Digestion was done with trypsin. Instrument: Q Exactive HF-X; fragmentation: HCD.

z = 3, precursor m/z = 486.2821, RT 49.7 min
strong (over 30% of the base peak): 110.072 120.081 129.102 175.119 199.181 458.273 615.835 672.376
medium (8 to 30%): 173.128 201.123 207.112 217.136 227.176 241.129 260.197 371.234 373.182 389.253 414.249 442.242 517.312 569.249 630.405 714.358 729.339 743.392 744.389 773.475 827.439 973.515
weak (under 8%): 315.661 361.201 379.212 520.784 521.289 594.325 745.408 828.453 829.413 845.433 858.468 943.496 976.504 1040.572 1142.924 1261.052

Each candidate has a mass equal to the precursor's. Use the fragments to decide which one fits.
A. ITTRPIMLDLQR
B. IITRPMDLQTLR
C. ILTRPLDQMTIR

Result: B, IITRPMDLQTLR. b and y ions matched to peaks: 3 for A, 10 for B and 6 for C.

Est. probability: 99%
Peak labels: [(175.119, "y1"), (389.253, "y3"), (517.312, "y4"), (630.405, "y5"), (745.408, "y6"), (973.515, "y8"), (615.835, "y10(2+)"), (672.376, "y11(2+)"), (227.176, "b2"), (827.439, "b7"), (371.234, "y3-18"), (199.181, "a2")]